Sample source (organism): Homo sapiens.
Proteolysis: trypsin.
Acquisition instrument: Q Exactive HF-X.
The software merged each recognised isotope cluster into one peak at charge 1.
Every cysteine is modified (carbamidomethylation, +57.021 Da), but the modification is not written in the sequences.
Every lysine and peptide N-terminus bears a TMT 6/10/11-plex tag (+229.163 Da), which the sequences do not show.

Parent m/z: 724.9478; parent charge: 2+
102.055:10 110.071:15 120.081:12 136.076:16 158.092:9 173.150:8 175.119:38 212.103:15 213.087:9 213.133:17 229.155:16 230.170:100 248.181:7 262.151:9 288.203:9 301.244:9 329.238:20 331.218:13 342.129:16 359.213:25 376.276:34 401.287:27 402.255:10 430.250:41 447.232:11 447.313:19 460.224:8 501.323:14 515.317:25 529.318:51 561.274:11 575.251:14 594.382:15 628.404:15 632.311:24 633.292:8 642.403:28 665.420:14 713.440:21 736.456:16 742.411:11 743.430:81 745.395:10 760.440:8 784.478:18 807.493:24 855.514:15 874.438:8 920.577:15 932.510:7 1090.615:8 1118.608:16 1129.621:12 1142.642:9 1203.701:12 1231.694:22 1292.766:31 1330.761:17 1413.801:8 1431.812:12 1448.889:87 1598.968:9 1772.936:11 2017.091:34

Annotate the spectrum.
{"376.276": "y1 +K", "447.313": "y2 +A", "594.382": "y3 +F", "665.420": "y4 +A", "736.456": "y5 +A", "807.493": "y6 +A", "920.577": "y7 +I", "359.213": "b1 +E", "430.250": "b2 +A", "529.318": "b3 +V", "642.403": "b4 +I", "713.440": "b5 +A", "784.478": "b6 +A", "855.514": "b7 +A", "331.218": "a1", "402.255": "a2", "501.323": "a3", "1448.889": "parent", "102.055": "E immonium", "120.081": "F immonium", "230.170": "tag ion"}

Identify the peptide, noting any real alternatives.
EAVIAAAFAK
Posterior probability: 99%

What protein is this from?
Calcyphosin (CAPS, Q13938), residues 181 to 190.